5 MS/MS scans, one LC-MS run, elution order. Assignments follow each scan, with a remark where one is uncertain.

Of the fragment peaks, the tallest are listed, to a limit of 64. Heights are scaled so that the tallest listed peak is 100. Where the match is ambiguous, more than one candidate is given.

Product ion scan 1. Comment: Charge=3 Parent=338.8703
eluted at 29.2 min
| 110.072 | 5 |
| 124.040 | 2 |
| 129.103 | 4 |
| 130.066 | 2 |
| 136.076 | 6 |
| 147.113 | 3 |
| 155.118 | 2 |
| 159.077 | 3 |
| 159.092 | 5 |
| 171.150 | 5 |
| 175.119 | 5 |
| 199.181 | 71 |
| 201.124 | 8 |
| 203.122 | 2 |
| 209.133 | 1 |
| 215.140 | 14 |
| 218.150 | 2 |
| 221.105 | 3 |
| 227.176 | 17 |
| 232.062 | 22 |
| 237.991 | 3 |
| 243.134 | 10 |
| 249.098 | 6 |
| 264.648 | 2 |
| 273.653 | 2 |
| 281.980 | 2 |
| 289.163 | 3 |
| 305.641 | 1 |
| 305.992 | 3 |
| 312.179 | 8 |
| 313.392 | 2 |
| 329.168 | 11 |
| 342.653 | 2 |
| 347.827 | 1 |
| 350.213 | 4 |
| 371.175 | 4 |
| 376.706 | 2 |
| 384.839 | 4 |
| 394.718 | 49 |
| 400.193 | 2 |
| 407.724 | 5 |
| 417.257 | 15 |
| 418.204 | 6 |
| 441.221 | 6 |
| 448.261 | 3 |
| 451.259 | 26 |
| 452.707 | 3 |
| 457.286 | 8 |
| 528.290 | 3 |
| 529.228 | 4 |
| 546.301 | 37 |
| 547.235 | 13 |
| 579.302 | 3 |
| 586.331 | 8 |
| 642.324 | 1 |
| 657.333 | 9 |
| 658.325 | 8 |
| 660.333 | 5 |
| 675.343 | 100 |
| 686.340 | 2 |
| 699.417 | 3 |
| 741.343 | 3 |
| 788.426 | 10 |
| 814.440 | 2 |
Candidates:
1) ILIEENRK (likely)
2) ILIEQ(+0.98)NRK (long shot)
The evidence is split between these peptides.
Fragment annotation, assuming the first: y1 147.113 | y3 417.257 | y3(2+) 209.133 | y4 546.301 | y4(2+) 273.653 | y5 675.343 | y6 788.426 | y6(2+) 394.718 | y7(2+) 451.259 | b2 227.176 | y1-H2O 129.103 | y4-H2O 528.290 | y4-H2O(2+) 264.648 | y5-H2O 657.333 | y5-H2O(2+) 329.168 | a2 199.181 | IE-CO internal 215.140 | IE internal 243.134 | ENR internal 400.193

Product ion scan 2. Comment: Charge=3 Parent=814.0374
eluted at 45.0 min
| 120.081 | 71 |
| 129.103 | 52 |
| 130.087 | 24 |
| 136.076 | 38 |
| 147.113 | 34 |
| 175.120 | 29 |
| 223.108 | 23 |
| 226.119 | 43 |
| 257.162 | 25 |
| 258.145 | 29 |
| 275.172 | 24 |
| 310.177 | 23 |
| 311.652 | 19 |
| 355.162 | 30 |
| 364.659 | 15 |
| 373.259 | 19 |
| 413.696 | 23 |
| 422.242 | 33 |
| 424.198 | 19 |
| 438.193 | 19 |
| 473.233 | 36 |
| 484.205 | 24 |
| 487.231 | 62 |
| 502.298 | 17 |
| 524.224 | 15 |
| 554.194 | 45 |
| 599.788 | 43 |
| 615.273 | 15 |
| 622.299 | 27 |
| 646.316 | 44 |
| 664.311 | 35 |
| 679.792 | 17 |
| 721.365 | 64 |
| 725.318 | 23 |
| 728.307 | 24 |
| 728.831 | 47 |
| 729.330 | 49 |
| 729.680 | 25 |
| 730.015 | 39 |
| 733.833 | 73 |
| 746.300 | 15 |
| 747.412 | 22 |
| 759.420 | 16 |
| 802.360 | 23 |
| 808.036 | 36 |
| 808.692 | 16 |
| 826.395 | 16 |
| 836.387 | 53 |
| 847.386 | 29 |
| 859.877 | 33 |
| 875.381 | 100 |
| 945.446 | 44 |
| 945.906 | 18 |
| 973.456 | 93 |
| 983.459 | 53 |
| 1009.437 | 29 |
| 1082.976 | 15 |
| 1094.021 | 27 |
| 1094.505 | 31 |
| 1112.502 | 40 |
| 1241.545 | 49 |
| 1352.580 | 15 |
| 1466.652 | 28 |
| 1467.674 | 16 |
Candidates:
1) DRHDFRFPQEEFDGNQFQK (very likely)
Mods: none | Formula: C108H150N32O34 | Error: -3.6 ppm | Cleavages seen: 11 of 18 | Source protein: Interferon alpha-6 (IFNA6, P05013) | Location: 55-73 | Organism: Homo sapiens | Order not fixed by the main ion series: D1-D4, F5-F7, P8-Q9, G14-N15
Fragment annotation: y1 147.113 | y2 275.172 | y3 422.242 | y6 721.365 | y7 836.387 | y8 983.459 | y9 1112.502 | y10 1241.545 | y12 1466.652 | y12(2+) 733.833 | b4 524.224 | b11(2+) 729.330 | b15(2+) 945.906 | y1-H2O 129.103 | y1-NH3 130.087 | y2-H2O 257.162 | y2-NH3 258.145 | y9-H2O 1094.505 | y11-NH3 1352.580 | y12-NH3(2+) 725.318 | parent-H2O(3+) 808.036 | PQE internal 355.162 | PQEE internal 484.205 | PQEEFD internal 746.300 | imm F 120.081

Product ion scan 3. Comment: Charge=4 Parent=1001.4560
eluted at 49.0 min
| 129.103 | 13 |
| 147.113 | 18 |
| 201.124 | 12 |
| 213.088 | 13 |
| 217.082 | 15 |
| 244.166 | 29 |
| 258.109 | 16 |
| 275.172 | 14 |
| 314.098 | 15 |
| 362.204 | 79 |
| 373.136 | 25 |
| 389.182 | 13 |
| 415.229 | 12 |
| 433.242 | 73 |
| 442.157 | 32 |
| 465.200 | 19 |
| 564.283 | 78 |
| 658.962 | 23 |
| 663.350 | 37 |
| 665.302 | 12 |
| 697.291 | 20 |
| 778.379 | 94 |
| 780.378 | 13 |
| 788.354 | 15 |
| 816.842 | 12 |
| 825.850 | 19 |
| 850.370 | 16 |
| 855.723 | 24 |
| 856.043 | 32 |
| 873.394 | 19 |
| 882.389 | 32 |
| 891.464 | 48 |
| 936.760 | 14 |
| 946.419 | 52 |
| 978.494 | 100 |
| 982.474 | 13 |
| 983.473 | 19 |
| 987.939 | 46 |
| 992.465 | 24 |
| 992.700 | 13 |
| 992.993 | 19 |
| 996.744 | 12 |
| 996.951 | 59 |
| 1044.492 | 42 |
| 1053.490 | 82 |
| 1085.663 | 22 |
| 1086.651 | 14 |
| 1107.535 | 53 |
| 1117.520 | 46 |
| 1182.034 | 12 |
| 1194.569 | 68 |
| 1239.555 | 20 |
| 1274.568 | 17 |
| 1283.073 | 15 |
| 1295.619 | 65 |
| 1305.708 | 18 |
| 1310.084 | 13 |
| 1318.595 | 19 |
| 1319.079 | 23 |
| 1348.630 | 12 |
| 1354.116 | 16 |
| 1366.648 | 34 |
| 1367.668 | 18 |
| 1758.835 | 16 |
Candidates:
1) EDNTFKDRPSESDELQTIQEDSAATSESLDVMASQK via the M+1 peak (very likely)
Mods: none | Formula: C163H261N45O70S | Cleavages seen: 23 of 35 | Source protein: Myelin basic protein (MBP, P02686) | Location: 103-138 | Organism: Homo sapiens | Order not fixed by the main ion series: E1-D7, R8-E14
Fragment annotation: y1 147.113 | y2 275.172 | y3 362.204 | y4 433.242 | y5 564.283 | y6 663.350 | y7 778.379 | y8 891.464 | y9 978.494 | y10 1107.535 | y11 1194.569 | y12 1295.619 | y13 1366.648 | b7 850.370 | b14(2+) 825.850 | b15(2+) 882.389 | b16(2+) 946.419 | b17(2+) 996.951 | b18(2+) 1053.490 | b19(2+) 1117.520 | b20(2+) 1182.034 | b20(3+) 788.354 | b21(2+) 1239.555 | b22(2+) 1283.073 | b22(3+) 855.723 | b23(2+) 1318.595 | b24(2+) 1354.116 | b25(3+) 936.760 | y1-H2O 129.103 | y4-H2O 415.229 | y13-H2O 1348.630 | b4-H2O 442.157 | b14-H2O(2+) 816.842 | b15-H2O(2+) 873.394 | b17-H2O(2+) 987.939 | b18-H2O(2+) 1044.492 | b22-NH3(2+) 1274.568 | b23-NH3(2+) 1310.084 | a2 217.082 | SL internal 201.124 | QE internal 258.109 | QED internal 373.136

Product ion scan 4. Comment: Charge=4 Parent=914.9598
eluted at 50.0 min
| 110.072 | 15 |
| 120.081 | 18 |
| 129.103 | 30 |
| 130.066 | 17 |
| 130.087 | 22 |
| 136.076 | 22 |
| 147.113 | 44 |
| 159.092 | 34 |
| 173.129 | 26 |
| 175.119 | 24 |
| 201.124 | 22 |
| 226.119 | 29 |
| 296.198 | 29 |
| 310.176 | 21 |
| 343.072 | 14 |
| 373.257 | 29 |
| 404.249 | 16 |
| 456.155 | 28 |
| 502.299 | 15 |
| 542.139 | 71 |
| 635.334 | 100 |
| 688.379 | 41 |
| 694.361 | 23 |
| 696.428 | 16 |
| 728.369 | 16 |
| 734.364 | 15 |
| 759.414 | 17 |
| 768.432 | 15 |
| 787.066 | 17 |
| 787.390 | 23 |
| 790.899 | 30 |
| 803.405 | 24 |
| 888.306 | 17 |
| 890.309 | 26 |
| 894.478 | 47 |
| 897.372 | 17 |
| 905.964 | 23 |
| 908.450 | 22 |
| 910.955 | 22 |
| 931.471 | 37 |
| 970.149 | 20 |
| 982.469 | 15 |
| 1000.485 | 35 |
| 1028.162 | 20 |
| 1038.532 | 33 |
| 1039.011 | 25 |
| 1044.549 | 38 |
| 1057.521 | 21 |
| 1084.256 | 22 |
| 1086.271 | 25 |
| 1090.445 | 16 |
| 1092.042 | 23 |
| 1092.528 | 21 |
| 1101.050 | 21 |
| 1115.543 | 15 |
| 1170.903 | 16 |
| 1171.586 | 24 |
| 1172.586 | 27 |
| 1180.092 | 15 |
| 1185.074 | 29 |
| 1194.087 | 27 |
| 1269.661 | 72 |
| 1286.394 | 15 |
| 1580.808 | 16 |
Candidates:
1) VTLFLHNNEVFHEPHIADSWPQLQDHFSAVK via the M+1 peak (very likely)
Mods: none | Formula: C169H243N45O47 | Cleavages seen: 15 of 30 | Source protein: Multifunctional procollagen lysine hydroxylase and glycosyltransferase LH3 (PLOD3, O60568) | Location: 328-358 | Organism: Homo sapiens | Order not fixed by the main ion series: V1-T2, L3-L5, N7-F11, H12-E13, P14-D18, H26-F27, S28-V30
Fragment annotation: y1 147.113 | y4 404.249 | y6 688.379 | y7 803.405 | y8 931.471 | y9 1044.549 | y10 1172.586 | y11 1269.661 | y11(2+) 635.334 | y12(2+) 728.369 | y18(2+) 1038.532 | y20(2+) 1171.586 | y25(3+) 982.469 | y26(3+) 1028.162 | b2 201.124 | b13 1580.808 | b13(2+) 790.899 | b18(2+) 1057.521 | b19(2+) 1101.050 | b19(3+) 734.364 | b20(2+) 1194.087 | y1-H2O 129.103 | y1-NH3 130.087 | b3-H2O 296.198 | b19-H2O(2+) 1092.042 | b19-NH3(2+) 1092.528 | b20-H2O(2+) 1185.074 | a2 173.129 | PQ internal 226.119 | imm H 110.072 | imm F 120.081 | imm W 159.092

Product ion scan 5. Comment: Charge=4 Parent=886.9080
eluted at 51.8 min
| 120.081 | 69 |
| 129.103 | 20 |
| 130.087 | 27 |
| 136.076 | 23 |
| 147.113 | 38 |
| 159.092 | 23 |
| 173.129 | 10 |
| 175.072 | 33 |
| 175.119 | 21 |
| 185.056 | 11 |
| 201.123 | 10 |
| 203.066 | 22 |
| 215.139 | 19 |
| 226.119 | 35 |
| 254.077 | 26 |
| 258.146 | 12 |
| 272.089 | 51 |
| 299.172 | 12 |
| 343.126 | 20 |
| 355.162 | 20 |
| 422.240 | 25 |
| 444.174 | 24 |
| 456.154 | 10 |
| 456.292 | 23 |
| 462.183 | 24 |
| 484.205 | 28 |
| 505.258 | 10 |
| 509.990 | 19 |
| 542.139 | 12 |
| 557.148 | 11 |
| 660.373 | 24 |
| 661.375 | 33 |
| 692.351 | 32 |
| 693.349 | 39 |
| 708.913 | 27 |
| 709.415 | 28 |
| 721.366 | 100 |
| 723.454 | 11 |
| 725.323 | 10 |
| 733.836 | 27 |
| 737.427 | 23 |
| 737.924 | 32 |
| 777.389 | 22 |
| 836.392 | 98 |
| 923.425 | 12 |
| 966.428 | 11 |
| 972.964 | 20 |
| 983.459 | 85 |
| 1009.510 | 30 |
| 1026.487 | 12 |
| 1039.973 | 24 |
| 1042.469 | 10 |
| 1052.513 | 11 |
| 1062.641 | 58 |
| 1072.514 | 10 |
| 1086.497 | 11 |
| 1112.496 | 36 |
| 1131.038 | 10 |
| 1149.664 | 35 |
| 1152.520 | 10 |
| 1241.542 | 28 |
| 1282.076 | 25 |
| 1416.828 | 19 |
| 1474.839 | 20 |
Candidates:
1) (+43.01)-RISPFSC(+57.02)LKDRHDFEFPQEEFDGNQFQK (very likely)
Mods: carbamylation on the N-terminus and carbamidomethylation on C7 | Formula: C157H226N44O49S | Error: -6.7 ppm | Cleavages seen: 8 of 27 | Source protein: Interferon alpha-14 (IFNA14, P01570) | Location: 46-73 | Organism: Homo sapiens | Order not fixed by the main ion series: R1-F16, P17-Q18, G23-Q25, F26-Q27
Fragment annotation: y1 147.113 | y3 422.240 | y6 721.366 | y7 836.392 | y8 983.459 | y9 1112.496 | y10 1241.542 | y12(2+) 733.836 | y1-H2O 129.103 | y1-NH3 130.087 | y2-NH3 258.146 | y8-NH3 966.428 | y12-NH3(2+) 725.323 | b11-H2O(2+) 693.349 | PQE internal 355.162 | PQEE internal 484.205 | imm F 120.081

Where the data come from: Material from Homo sapiens was analysed. Peptides were generated by digestion with trypsin. Fragmentation mode: HCD.